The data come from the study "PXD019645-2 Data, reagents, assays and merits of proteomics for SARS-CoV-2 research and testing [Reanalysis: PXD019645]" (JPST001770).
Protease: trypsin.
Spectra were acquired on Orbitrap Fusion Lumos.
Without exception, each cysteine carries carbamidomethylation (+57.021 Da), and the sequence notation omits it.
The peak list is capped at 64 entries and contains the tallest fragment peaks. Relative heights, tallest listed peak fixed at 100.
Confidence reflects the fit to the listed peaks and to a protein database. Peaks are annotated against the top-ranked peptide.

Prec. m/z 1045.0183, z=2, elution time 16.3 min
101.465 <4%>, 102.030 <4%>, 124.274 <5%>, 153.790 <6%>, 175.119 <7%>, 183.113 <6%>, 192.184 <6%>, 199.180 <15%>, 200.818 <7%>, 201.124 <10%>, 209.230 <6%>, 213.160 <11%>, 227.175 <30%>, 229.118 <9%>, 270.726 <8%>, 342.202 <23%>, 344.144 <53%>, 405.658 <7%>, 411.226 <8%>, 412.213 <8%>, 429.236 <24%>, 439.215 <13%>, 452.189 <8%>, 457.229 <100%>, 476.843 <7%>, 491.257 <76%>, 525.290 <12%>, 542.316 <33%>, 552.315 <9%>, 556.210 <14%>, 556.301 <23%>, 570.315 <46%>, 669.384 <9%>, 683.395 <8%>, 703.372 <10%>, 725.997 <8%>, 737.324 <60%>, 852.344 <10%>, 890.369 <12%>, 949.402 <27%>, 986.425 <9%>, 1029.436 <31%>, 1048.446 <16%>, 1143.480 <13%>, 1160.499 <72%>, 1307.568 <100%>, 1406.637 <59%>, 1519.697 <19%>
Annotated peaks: 175.119 y1, 199.180 a2, 201.124 int. LD-CO, 213.160 int. IV, 227.175 b2, 229.118 int. LD, 342.202 b3, 344.144 int. LDD, 429.236 a4, 439.215 b4-H2O, 457.229 b4, 491.257 y4, 542.316 a5, 556.210 int. PPDMD, 570.315 b5, 683.395 b6, 737.324 y6, 852.344 y7, 949.402 y8, 1029.436 y9-NH3, 1143.480 y10-NH3, 1160.499 y10, 1307.568 y11, 1406.637 y12
What it could be:
1. LLDDIIVFNPPDMDSQTR (99%)
Molecular formula: C91H145N23O31S | Precursor error: +1.1 ppm | Matched intensity: 80% | Bond coverage: 12 of 17 | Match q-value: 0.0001 | Precursor neutral mass: 2088.022 Da | Residues whose order the peaks leave open: N9-P10, M13-D14, S15-T17